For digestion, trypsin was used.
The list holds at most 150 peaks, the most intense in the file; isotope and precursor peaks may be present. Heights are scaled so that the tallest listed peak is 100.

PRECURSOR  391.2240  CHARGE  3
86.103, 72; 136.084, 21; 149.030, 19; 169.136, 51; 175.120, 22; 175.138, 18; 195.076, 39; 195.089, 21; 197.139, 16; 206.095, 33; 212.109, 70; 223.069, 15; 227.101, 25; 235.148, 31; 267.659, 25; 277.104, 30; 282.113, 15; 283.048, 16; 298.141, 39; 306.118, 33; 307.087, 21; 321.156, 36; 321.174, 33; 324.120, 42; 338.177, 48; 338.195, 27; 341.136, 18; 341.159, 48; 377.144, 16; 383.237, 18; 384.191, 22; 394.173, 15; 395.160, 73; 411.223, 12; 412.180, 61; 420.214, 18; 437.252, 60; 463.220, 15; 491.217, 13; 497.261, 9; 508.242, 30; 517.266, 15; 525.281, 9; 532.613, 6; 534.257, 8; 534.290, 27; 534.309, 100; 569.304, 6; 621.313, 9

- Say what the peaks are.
  175.12 y1 +R
338.18 y2 +Y
437.25 y3 +V
534.31 y4 +P
267.66 y4²⁺
212.11 b2 +NP
341.14 b3 +E
412.18 b4 +A
525.28 b5 +I
321.16 y2-NH3
420.21 y3-NH3
517.27 y4-NH3
195.08 b2-NH3
324.12 b3-NH3
394.17 b4-H2O
395.16 b4-NH3
508.24 b5-NH3
621.31 b6-NH3
384.19 a4
227.10 int PE
298.14 int PEA
411.22 int PEAI

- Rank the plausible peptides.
  NPEAILPVYR
P(correct): 0.99
Alternative assignments: none found

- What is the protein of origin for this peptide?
  Methionine--tRNA ligase (metG, P56127, Helicobacter pylori), residues 180 to 189.